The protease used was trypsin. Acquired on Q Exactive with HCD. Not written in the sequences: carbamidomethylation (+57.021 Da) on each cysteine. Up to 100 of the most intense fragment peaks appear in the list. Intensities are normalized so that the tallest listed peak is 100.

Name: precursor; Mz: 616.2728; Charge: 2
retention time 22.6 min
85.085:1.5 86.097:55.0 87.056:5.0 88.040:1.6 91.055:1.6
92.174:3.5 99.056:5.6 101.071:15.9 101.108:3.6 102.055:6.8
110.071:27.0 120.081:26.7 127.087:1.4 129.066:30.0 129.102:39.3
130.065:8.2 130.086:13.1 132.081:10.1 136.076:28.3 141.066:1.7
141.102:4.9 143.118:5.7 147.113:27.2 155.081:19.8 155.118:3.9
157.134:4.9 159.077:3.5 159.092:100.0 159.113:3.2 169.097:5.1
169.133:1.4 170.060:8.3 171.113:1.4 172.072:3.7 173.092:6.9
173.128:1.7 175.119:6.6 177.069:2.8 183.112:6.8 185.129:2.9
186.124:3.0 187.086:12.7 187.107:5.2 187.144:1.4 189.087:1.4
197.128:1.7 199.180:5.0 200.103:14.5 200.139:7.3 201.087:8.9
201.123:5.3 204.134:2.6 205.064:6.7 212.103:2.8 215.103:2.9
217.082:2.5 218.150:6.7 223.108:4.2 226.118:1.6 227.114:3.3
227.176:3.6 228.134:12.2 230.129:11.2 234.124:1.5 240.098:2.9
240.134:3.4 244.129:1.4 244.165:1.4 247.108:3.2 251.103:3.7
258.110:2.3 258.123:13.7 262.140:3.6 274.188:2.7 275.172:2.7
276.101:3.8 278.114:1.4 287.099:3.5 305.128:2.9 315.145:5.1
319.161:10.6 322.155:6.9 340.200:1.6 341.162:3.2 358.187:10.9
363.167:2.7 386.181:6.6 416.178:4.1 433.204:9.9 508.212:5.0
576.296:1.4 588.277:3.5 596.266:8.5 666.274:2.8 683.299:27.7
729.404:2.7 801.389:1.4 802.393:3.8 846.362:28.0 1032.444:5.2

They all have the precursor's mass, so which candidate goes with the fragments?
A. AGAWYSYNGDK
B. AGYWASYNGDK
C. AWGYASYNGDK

A - AGAWYSYNGDK. Number of matched b and y ions: 11 for A, 7 for B and 8 for C.

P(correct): 99%
What each peak is: 147.113 is y1+, 262.140 is y2+, 319.161 is y3+, 433.204 is y4+, 596.266 is y5+, 683.299 is y6+, 846.362 is y7+, 1032.444 is y8+, 129.066 is b2+, 200.103 is b3+, 386.181 is b4+, 129.102 is y1-H2O+, 130.086 is y1-NH3+, 244.129 is y2-H2O+, 416.178 is y4-NH3+, 666.274 is y6-NH3+, 508.212 is y8-NH3++, 101.071 is a2+, 358.187 is a4+, 172.072 is NG internal, 223.108 is YS-CO internal, 230.129 is AW-CO internal, 251.103 is YS internal, 258.123 is AW internal, 278.114 is YN internal, 287.099 is NGD internal, 315.145 is GAW internal, 87.056 is imm. N, 88.040 is imm. D, 101.108 is imm. K, 136.076 is imm. Y, 159.092 is imm. W